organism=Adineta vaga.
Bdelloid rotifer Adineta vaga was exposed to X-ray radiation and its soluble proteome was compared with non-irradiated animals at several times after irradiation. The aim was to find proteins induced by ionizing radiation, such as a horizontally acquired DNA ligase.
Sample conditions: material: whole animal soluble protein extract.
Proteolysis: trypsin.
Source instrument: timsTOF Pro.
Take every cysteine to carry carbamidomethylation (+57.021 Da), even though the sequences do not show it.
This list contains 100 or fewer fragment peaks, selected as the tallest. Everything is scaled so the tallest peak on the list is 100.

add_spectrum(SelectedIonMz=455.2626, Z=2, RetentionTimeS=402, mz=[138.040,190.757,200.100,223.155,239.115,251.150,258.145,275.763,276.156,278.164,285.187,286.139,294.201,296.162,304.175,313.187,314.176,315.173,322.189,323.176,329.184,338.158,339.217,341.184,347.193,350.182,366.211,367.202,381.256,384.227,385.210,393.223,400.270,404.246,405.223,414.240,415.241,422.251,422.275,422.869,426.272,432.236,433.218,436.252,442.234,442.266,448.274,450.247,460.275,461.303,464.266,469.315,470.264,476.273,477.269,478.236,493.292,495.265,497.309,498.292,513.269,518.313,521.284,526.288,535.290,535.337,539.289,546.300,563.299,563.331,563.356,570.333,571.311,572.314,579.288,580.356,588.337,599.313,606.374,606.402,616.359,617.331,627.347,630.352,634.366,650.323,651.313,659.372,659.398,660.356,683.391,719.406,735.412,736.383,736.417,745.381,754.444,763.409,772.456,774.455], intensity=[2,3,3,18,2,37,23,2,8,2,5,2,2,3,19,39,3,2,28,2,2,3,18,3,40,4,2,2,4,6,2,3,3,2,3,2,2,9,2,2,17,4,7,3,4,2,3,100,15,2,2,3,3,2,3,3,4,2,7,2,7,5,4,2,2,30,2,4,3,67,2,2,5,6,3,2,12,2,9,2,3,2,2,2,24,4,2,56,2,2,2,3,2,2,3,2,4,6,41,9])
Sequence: HLAQIAEK
ID confidence: very high, 99%
Lower-ranked matches: n/a
Modified residues: none
Chemical formula: C40H68N12O12
Monoisotopic mass: 908.5080 Da
Bond coverage: 7 of 7
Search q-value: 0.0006
Precursor neutral mass: 908.511 Da
Order not fixed by the main ion series: none
Labelled peaks:
y(2) 276.156
y(3) 347.193
y(4) 460.275
y(5) 588.337
y(6) 659.372
y(7) 772.456
b(2) 251.150
b(3) 322.189
b(4) 450.247
b(5) 563.331
b(6) 634.366
b(7) 763.409
y(2)-H2O 258.145
y(3)-H2O 329.184
y(4)-H2O 442.266
y(5)-NH3 571.311
y(7)-H2O 754.444
b(3)-H2O 304.175
b(4)-H2O 432.236
b(4)-NH3 433.218
b(5)-NH3 546.300
b(6)-H2O 616.359
a(2) 223.155
a(4) 422.251
a(5) 535.337
a(6) 606.374
a(7) 735.412
int(LAQ) 313.187
int(AQIA) 384.227
int(LAQI) 426.272